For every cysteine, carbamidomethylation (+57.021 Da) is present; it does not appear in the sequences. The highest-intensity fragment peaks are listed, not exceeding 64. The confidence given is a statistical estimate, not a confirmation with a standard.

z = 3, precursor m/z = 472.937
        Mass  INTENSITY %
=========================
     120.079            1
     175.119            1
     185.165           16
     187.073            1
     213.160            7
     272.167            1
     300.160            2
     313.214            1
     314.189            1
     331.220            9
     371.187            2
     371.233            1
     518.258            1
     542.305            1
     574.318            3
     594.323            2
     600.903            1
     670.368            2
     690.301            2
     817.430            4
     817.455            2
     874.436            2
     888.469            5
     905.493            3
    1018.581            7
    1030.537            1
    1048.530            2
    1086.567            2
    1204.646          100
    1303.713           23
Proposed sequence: LVGEIAFQLDRR
Conf.: very likely
Alternatives: IVGEIAFQLDRR - long shot
Mods: none; Molecular formula: C63H105N19O18; Backbone bonds with an ion: 7 of 11; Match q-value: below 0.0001; Measured neutral mass: 1415.789 Da
Identified fragments (top candidate): 120.079 [imm F]; 175.119 [y1+]; 185.165 [a2+]; 187.073 [internal GE]; 213.160 [b2+]; 314.189 [y2-NH3+]; 331.220 [y2+]; 542.305 [y4-NH3+]; 574.318 [y9++]; 670.368 [y5-NH3+]; 817.430 [y6-NH3+]; 888.469 [y7-NH3+]; 905.493 [y7+]; 1018.581 [y8+]; 1204.646 [y10+]; 1303.713 [y11+]

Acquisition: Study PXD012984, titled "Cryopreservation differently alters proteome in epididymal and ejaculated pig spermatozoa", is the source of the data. Material from Sus scrofa domesticus was analysed. The sample: material: spermatozoa. Digestion of the proteins employed trypsin. Spectra from TripleTOF 5600.